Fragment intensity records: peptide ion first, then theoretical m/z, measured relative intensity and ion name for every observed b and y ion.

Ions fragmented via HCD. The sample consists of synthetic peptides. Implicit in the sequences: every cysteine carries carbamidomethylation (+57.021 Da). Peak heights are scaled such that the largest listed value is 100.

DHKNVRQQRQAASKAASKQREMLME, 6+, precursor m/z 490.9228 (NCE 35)
127.050 1 b2²⁺
148.060 100 y1
253.093 27 b2
279.101 9 y2
381.188 1 b3
388.211 2 b9³⁺
454.576 2 b11³⁺
478.255 5 b12³⁺
507.266 22 b13³⁺
549.964 13 b14³⁺
573.643 7 b15³⁺
581.813 3 b9²⁺
597.322 9 b16³⁺
626.333 4 b17³⁺
669.031 3 b18³⁺
760.395 5 b13²⁺
806.766 3 b21³⁺
824.443 4 b14²⁺
850.446 4 b22³⁺

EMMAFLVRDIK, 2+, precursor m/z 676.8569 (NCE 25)
147.113 26 y1
260.197 100 y2
261.090 32 b2
375.224 5 y3
392.131 15 b3
445.777 1 y7²⁺
463.168 9 b4
481.295 6 y8²⁺
531.325 14 y4
546.815 25 y9²⁺
603.804 1 b10²⁺
610.236 6 b5
612.336 14 y10²⁺
630.393 18 y5
723.320 4 b6
743.477 23 y6
822.389 1 b7
890.546 35 y7
961.583 30 y8
978.490 4 b8
1092.623 19 y9
1093.517 90 b9
1206.601 18 b10

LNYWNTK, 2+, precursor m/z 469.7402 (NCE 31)
147.113 10 y1
228.134 49 b2
248.160 22 y2
356.177 3 y5²⁺
362.203 58 y3
391.198 3 b3
548.283 53 y4
711.346 100 y5
825.389 70 y6

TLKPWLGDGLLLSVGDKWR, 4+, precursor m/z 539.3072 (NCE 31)
175.119 9 y1
215.139 25 b2
245.150 2 y3²⁺
302.664 1 y4²⁺
313.687 7 b5²⁺
331.174 5 y5²⁺
343.234 3 b3
361.198 6 y2
370.229 5 b6²⁺
380.709 9 y6²⁺
398.739 2 b7²⁺
424.225 35 y7²⁺
456.253 13 b8²⁺
480.767 51 y8²⁺
484.764 3 b9²⁺
489.293 16 y3
510.288 1 y14³⁺
537.309 75 y9²⁺
593.851 11 y10²⁺
597.848 1 b11²⁺
604.320 8 y4
604.665 13 y16³⁺
622.362 44 y11²⁺
626.366 49 b5
647.363 36 y17³⁺
654.390 1 b12²⁺
661.342 53 y5
679.875 27 y12²⁺
685.058 2 y18³⁺
708.386 100 y13²⁺
739.450 10 b6
760.410 24 y6
764.928 10 y14²⁺
796.472 3 b7
847.442 80 y7
857.967 5 y15²⁺
906.494 12 y16²⁺
911.499 2 b8
960.526 39 y8
968.520 10 b9
1073.610 14 y9
1081.604 3 b10
1243.716 1 y11

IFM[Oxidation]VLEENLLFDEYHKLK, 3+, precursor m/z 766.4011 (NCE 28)
147.113 5 y1
260.197 6 y2
261.160 32 b2
388.292 8 y3
408.195 35 b3
507.264 14 b4
525.351 4 y4
540.280 6 y8²⁺
596.822 2 y9²⁺
620.348 5 b5
653.364 4 y10²⁺
688.414 5 y5
710.385 7 y11²⁺
749.390 5 b6
774.906 13 y12²⁺
817.457 10 y6
839.428 44 y13²⁺
878.433 3 b7
895.970 81 y14²⁺
932.484 15 y7
945.504 85 y15²⁺
992.476 7 b8
1019.022 87 y16²⁺
1019.503 100 b16²⁺
1079.552 32 y8
1092.556 21 y17²⁺
1105.560 6 b9
1192.636 15 y9
1218.644 2 b10
1305.720 4 y10
1419.763 2 y11
1548.806 1 y12

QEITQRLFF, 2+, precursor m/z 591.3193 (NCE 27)
166.086 60 y1
258.108 38 b2
313.155 45 y2
371.193 11 b3
406.227 7 y6²⁺
426.239 6 y3
435.246 8 b7²⁺
462.769 5 y7²⁺
508.780 14 b8²⁺
710.398 35 y5
756.400 6 b6
811.446 100 y6
869.484 20 b7
924.530 81 y7
1016.552 8 b8
1053.573 13 y8

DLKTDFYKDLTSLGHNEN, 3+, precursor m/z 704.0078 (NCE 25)
133.061 24 y1
229.118 24 b2
262.103 10 y2
357.213 16 b3
376.146 22 y3
385.675 4 y7²⁺
436.199 6 y8²⁺
458.261 25 b4
492.741 3 y9²⁺
506.261 13 b8²⁺
513.205 13 y4
550.254 2 y10²⁺
563.774 66 b9²⁺
570.227 58 y5
573.288 25 b5
614.302 21 y11²⁺
620.316 55 b10²⁺
670.840 35 b11²⁺
683.311 36 y6
695.833 10 y12²⁺
714.356 15 b12²⁺
720.356 17 b6
769.368 26 y13²⁺
770.343 70 y7
770.898 19 b13²⁺
799.409 4 b14²⁺
826.881 21 y14²⁺
867.938 27 b15²⁺
871.390 69 y8
877.405 100 y15²⁺
883.420 38 b7
924.960 21 b16²⁺
941.453 41 y16²⁺
984.474 20 y9
989.481 24 b17²⁺
1011.515 10 b8
1099.501 26 y10
1126.542 3 b9
1227.596 4 y11
1239.626 4 b10

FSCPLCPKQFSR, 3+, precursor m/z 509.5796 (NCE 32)
175.119 4 y1
235.108 10 b2
262.151 2 y2
333.190 2 y5²⁺
381.716 8 y6²⁺
395.138 2 b3
409.219 6 y3
461.732 30 y7²⁺
492.191 1 b4
518.274 13 y8²⁺
537.278 9 y4
566.800 100 y9²⁺
605.275 1 b5
646.816 30 y10²⁺
665.373 3 y5
690.332 18 y11²⁺
762.426 55 y6
922.456 22 y7
1035.540 6 y8
1118.512 1 b9
1132.593 13 y9

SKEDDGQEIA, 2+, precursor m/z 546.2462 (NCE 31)
203.139 27 y2
216.134 9 b2
345.177 5 b3
380.659 10 b7²⁺
445.180 12 b8²⁺
460.204 7 b4
575.231 12 b5
632.252 4 b6
760.311 36 b7
889.353 100 b8
1002.437 3 b9